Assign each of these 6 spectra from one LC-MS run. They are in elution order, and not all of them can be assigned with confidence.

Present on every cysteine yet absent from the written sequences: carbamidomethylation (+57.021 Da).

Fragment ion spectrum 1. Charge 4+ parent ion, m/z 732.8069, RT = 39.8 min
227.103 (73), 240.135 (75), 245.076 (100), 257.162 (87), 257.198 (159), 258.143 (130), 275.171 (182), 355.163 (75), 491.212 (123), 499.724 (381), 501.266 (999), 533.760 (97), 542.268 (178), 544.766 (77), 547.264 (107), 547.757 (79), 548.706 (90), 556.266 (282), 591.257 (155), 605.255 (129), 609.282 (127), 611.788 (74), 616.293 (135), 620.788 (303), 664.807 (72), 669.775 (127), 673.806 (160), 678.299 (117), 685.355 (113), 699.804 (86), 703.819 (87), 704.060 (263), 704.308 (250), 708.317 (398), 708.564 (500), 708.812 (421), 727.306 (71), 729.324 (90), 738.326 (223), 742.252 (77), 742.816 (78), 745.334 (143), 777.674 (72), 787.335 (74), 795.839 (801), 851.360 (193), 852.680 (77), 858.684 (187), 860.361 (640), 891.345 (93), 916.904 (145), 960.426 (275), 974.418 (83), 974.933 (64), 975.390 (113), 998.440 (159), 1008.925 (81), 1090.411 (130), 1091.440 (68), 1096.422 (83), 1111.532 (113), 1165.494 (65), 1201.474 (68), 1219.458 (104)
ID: KKPSEDES[Phospho]DLEDEEEKSQEDPEQK
Confidence: fair
Alternative assignments: KKPS[Phospho]EDESDLEDEEEKSQEDPEQK, speculative
Fragment matches (top candidate):
227.103 73 int. PE
240.135 75 none
245.076 100 int. ED
257.162 87 y2-H2O
257.198 159 b2
258.143 130 y2-NH3
275.171 182 y2
355.163 75 int. PEQ
491.212 123 none
499.724 381 b9-H3PO4(2+)
501.266 999 y4
533.760 97 none
542.268 178 none
544.766 77 y9(2+)
547.264 107 none
547.757 79 none
548.706 90 none
556.266 282 b10-H3PO4(2+)
591.257 155 none
605.255 129 b10(2+)
609.282 127 y10(2+)
611.788 74 none
616.293 135 y5
620.788 303 b11-H3PO4(2+)
664.807 72 y11-H2O(2+)
669.775 127 b11(2+)
673.806 160 y11(2+)
678.299 117 b12-H3PO4(2+)
685.355 113 b6
699.804 86 none
703.819 87 none
704.060 263 none
704.308 250 none
708.317 398 parent-H3PO4(4+)
708.564 500 parent-H3PO4(4+) isotope
708.812 421 parent-H3PO4(4+) 2nd isotope
727.306 71 none
729.324 90 y12-H2O(2+)
738.326 223 y12(2+)
742.252 77 none
742.816 78 b13-H3PO4(2+)
745.334 143 y6
777.674 72 none
787.335 74 y13-NH3(2+)
795.839 801 y13(2+)
851.360 193 y14-H2O(2+)
852.680 77 none
858.684 187 none
860.361 640 y14(2+)
891.345 93 y22(3+)
916.904 145 y15(2+)
960.426 275 y8
974.418 83 y16(2+)
974.933 64 none
975.390 113 none
998.440 159 b9-H3PO4
1008.925 81 y17-H3PO4(2+)
1090.411 130 none
1091.440 68 none
1096.422 83 b9
1111.532 113 b10-H3PO4
1165.494 65 b20-H3PO4(2+)
1201.474 68 none
1219.458 104 none

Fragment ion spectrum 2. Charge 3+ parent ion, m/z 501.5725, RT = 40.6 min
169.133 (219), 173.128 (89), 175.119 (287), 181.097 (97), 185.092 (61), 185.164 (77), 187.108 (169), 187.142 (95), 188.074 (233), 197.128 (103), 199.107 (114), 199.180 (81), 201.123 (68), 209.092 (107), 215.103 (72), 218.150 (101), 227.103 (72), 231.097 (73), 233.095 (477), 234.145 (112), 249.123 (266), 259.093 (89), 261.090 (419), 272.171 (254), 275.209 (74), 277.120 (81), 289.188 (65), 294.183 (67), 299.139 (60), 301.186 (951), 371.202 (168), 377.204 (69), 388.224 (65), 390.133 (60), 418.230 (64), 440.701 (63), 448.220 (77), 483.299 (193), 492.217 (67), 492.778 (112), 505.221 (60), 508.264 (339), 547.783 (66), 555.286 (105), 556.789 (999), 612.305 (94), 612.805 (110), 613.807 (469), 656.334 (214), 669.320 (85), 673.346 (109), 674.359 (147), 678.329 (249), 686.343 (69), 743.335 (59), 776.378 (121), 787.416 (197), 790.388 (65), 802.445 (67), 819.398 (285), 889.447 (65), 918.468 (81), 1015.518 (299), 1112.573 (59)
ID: MEEPPVYTHEAAK via the M+1 peak
Confidence: firm
Fragment matches:
169.133 219 none
173.128 89 none
175.119 287 none
181.097 97 none
185.092 61 none
185.164 77 none
187.108 169 none
187.142 95 none
188.074 233 none
197.128 103 none
199.107 114 none
199.180 81 none
201.123 68 y2-NH3
209.092 107 none
215.103 72 none
218.150 101 y2
227.103 72 none
231.097 73 none
233.095 477 a2
234.145 112 none
249.123 266 none
259.093 89 none
261.090 419 b2
272.171 254 none
275.209 74 none
277.120 81 none
289.188 65 y3
294.183 67 int. PPV
299.139 60 none
301.186 951 none
371.202 168 none
377.204 69 none
388.224 65 none
390.133 60 b3
418.230 64 y4
440.701 63 none
448.220 77 none
483.299 193 none
492.217 67 none
492.778 112 none
505.221 60 none
508.264 339 y9(2+)
547.783 66 y10-H2O(2+)
555.286 105 y5
556.789 999 y10(2+)
612.305 94 y11-H2O(2+)
612.805 110 y11-H2O(2+) isotope
613.807 469 none
656.334 214 y6
669.320 85 none
673.346 109 none
674.359 147 none
678.329 249 none
686.343 69 none
743.335 59 none
776.378 121 none
787.416 197 none
790.388 65 none
802.445 67 none
819.398 285 y7
889.447 65 none
918.468 81 y8
1015.518 299 y9
1112.573 59 y10

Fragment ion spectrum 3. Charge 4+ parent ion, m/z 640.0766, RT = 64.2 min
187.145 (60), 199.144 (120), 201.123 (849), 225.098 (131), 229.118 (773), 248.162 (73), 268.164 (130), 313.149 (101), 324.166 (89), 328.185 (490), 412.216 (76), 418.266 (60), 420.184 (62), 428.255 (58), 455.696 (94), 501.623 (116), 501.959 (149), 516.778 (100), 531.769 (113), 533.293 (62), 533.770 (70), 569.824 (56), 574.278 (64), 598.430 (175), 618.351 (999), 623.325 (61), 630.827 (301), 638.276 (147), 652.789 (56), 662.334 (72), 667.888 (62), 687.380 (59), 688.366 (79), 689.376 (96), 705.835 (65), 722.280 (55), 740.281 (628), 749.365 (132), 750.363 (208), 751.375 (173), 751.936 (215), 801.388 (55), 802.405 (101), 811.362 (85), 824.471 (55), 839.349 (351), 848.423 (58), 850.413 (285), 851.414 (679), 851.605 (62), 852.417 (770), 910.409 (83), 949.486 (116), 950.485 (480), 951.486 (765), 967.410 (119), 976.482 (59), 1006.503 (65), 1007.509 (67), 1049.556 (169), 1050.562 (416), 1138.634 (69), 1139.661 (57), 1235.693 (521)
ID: SHVEDGDVAGSPAVPPAEQDPIKLK via the M+1 peak
Confidence: good
Fragment matches:
187.145 60 none
199.144 120 none
201.123 849 none
225.098 131 b2
229.118 773 none
248.162 73 none
268.164 130 int. PAV
313.149 101 int. AGSP
324.166 89 b3
328.185 490 none
412.216 76 none
418.266 60 none
420.184 62 b8(2+)
428.255 58 none
455.696 94 b9(2+)
501.623 116 y14(3+)
501.959 149 y14(3+) isotope
516.778 100 none
531.769 113 none
533.293 62 none
533.770 70 none
569.824 56 y10(2+)
574.278 64 none
598.430 175 y5
618.351 999 y11(2+)
623.325 61 none
630.827 301 none
638.276 147 int. PPAEQD
652.789 56 none
662.334 72 none
667.888 62 y12(2+)
687.380 59 none
688.366 79 none
689.376 96 none
705.835 65 none
722.280 55 b7-H2O
740.281 628 b7
749.365 132 none
750.363 208 none
751.375 173 none
751.936 215 y14(2+)
801.388 55 none
802.405 101 none
811.362 85 a8
824.471 55 none
839.349 351 b8
848.423 58 none
850.413 285 none
851.414 679 none
851.605 62 none
852.417 770 none
910.409 83 none
949.486 116 none
950.485 480 none
951.486 765 none
967.410 119 b10
976.482 59 none
1006.503 65 none
1007.509 67 none
1049.556 169 none
1050.562 416 none
1138.634 69 y10
1139.661 57 none
1235.693 521 y11

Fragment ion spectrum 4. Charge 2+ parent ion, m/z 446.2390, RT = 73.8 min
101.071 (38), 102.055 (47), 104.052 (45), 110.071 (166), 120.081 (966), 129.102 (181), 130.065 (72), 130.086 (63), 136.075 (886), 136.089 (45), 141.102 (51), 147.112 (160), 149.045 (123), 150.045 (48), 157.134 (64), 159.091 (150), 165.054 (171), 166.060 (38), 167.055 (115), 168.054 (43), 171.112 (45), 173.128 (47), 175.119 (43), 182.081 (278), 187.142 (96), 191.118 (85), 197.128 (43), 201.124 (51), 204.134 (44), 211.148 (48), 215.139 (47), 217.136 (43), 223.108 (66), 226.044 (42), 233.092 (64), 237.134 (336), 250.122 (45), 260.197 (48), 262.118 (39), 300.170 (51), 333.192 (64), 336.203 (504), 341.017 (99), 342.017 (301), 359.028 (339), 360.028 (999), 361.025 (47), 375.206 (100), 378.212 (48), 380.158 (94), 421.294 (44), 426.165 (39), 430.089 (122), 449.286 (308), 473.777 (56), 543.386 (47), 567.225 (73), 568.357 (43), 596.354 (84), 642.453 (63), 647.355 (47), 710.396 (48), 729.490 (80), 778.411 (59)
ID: VHVIFNY
Confidence: good
Fragment matches:
101.071 38 none
102.055 47 none
104.052 45 none
110.071 166 imm H
120.081 966 imm F
129.102 181 none
130.065 72 none
130.086 63 none
136.075 886 imm Y
136.089 45 none
141.102 51 none
147.112 160 none
149.045 123 none
150.045 48 none
157.134 64 none
159.091 150 none
165.054 171 none
166.060 38 none
167.055 115 none
168.054 43 none
171.112 45 none
173.128 47 none
175.119 43 none
182.081 278 y1
187.142 96 none
191.118 85 none
197.128 43 none
201.124 51 none
204.134 44 none
211.148 48 none
215.139 47 none
217.136 43 none
223.108 66 none
226.044 42 none
233.092 64 none
237.134 336 b2
250.122 45 none
260.197 48 none
262.118 39 int. FN
300.170 51 none
333.192 64 none
336.203 504 b3
341.017 99 none
342.017 301 none
359.028 339 none
360.028 999 none
361.025 47 none
375.206 100 none
378.212 48 none
380.158 94 none
421.294 44 a4
426.165 39 y3-NH3
430.089 122 none
449.286 308 b4
473.777 56 none
543.386 47 none
567.225 73 none
568.357 43 a5
596.354 84 b5
642.453 63 none
647.355 47 none
710.396 48 b6
729.490 80 none
778.411 59 none

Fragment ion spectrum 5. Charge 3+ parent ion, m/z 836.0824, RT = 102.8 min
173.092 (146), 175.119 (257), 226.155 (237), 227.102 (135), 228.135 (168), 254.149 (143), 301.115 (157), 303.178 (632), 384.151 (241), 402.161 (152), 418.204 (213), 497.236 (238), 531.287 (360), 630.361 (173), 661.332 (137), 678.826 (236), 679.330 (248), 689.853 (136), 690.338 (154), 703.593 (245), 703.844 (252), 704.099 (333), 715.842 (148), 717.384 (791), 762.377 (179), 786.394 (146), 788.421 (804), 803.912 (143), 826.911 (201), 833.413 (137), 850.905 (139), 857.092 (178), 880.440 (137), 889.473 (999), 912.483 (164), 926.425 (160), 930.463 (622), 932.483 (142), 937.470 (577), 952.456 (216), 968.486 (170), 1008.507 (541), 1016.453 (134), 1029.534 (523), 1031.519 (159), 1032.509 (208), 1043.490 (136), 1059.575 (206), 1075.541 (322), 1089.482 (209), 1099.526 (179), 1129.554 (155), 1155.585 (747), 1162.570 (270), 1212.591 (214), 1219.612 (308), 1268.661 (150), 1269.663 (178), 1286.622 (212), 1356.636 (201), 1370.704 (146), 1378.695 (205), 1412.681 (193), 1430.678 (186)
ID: VRFPLSDDVQEGSWTASVLDQR via the M+1 peak
Confidence: firm
Fragment matches:
173.092 146 int. TA
175.119 257 y1
226.155 237 none
227.102 135 none
228.135 168 int. VQ
254.149 143 none
301.115 157 none
303.178 632 y2
384.151 241 none
402.161 152 int. QEGS
418.204 213 y3
497.236 238 none
531.287 360 y4
630.361 173 y5
661.332 137 none
678.826 236 none
679.330 248 none
689.853 136 none
690.338 154 none
703.593 245 none
703.844 252 none
704.099 333 none
715.842 148 b13(2+)
717.384 791 y6
762.377 179 none
786.394 146 none
788.421 804 y7
803.912 143 none
826.911 201 none
833.413 137 none
850.905 139 b15-NH3(2+)
857.092 178 none
880.440 137 none
889.473 999 y8
912.483 164 none
926.425 160 none
930.463 622 b8
932.483 142 none
937.470 577 none
952.456 216 none
968.486 170 none
1008.507 541 none
1016.453 134 none
1029.534 523 b9
1031.519 159 none
1032.509 208 none
1043.490 136 y19-NH3(2+)
1059.575 206 none
1075.541 322 y9
1089.482 209 none
1099.526 179 none
1129.554 155 none
1155.585 747 none
1162.570 270 y10
1212.591 214 none
1219.612 308 y11
1268.661 150 none
1269.663 178 none
1286.622 212 b11
1356.636 201 none
1370.704 146 none
1378.695 205 none
1412.681 193 b13-H2O
1430.678 186 b13

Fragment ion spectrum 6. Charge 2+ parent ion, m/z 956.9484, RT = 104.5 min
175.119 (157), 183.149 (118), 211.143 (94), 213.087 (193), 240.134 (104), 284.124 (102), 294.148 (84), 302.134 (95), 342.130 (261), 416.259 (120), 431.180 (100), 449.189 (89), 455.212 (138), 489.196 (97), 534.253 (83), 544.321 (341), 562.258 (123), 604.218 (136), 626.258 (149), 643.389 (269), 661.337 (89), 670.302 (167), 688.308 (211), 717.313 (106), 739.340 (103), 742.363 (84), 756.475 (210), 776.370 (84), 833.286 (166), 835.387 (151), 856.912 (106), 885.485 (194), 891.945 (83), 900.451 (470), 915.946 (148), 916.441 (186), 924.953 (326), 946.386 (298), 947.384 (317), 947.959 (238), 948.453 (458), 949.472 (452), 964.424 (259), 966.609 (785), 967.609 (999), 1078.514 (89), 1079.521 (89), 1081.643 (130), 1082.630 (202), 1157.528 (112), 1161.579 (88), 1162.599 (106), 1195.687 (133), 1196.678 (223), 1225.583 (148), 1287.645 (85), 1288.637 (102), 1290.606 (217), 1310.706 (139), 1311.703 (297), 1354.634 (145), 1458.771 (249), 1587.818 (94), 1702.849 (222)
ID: EATEKEFEPLLNW[Dioxidation]M[Oxidation]K
Confidence: good
Fragment matches:
175.119 157 none
183.149 118 none
211.143 94 none
213.087 193 none
240.134 104 none
284.124 102 b3-H2O
294.148 84 y2
302.134 95 b3
342.130 261 none
416.259 120 none
431.180 100 b4
449.189 89 none
455.212 138 none
489.196 97 none
534.253 83 int. EKEF
544.321 341 none
562.258 123 y4-CH4SO
604.218 136 none
626.258 149 y4
643.389 269 none
661.337 89 none
670.302 167 b6-H2O
688.308 211 b6
717.313 106 none
739.340 103 y5
742.363 84 none
756.475 210 none
776.370 84 none
833.286 166 none
835.387 151 b7
856.912 106 y13(2+)
885.485 194 y7-CH4SO
891.945 83 none
900.451 470 none
915.946 148 none
916.441 186 none
924.953 326 parent-CH4SO(2+)
946.386 298 none
947.384 317 b8-NH3
947.959 238 parent-H2O(2+)
948.453 458 parent-NH3(2+)
949.472 452 y7
964.424 259 b8
966.609 785 none
967.609 999 none
1078.514 89 y8
1079.521 89 y8 isotope
1081.643 130 none
1082.630 202 none
1157.528 112 b10-NH3
1161.579 88 none
1162.599 106 none
1195.687 133 none
1196.678 223 none
1225.583 148 y9
1287.645 85 b11
1288.637 102 b11 isotope
1290.606 217 none
1310.706 139 none
1311.703 297 none
1354.634 145 y10
1458.771 249 none
1587.818 94 none
1702.849 222 none

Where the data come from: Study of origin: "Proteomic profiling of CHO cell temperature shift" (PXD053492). Sampled organism(s): Cricetulus griseus. Digestion: trypsin. MS/MS on Orbitrap Eclipse, fragmentation by HCD.